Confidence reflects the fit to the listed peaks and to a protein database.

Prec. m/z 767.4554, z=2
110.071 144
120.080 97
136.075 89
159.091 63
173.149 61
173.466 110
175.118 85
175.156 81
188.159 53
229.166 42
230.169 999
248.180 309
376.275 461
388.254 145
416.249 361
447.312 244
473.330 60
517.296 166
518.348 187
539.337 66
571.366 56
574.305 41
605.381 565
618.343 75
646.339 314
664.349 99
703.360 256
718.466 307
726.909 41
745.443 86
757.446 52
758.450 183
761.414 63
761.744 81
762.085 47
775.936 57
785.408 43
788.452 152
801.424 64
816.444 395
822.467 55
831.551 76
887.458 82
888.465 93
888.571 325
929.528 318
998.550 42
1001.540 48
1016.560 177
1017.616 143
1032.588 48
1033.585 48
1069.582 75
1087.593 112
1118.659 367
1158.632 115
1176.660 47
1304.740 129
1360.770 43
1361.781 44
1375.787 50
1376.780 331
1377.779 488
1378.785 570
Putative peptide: [TMT6plex]-WTEGLISAAK[TMT6plex]
Certainty: 99%
Competing matches: none in contention
Modifications: a TMT 6/10/11-plex tag on the N-terminus and a TMT 6/10/11-plex tag on K10
Chemical formula: C65[13C]8H118N14[15N]2O19
Theoretical neutral mass: 1532.8968 Da
Protein match: Uncharacterized protein (CTHT_0011900, G0S106)
Residues: 905-914
Taxon: Chaetomium thermophilum
Assignments: 159.09: immonium W; 230.17: cleaved tag; 376.28: y1; 388.25: a1; 416.25: b1; 447.31: y2; 517.30: b2; 518.35: y3; 605.38: y4; 618.34: a3; 646.34: b3; 703.36: b4; 718.47: y5; 758.45: parent-H2O^2; 788.45: a5; 816.44: b5; 831.55: y6; 888.57: y7; 929.53: b6; 998.55: b7-H2O; 1016.56: b7; 1017.62: y8; 1069.58: b8-H2O; 1087.59: b8; 1118.66: y9; 1158.63: b9

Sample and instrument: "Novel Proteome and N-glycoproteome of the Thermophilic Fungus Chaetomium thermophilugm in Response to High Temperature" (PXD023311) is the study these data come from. The material is from Thermochaetoides thermophila. Cleavage enzyme: trypsin. The instrument was Q Exactive Plus, and the fragmentation method was HCD.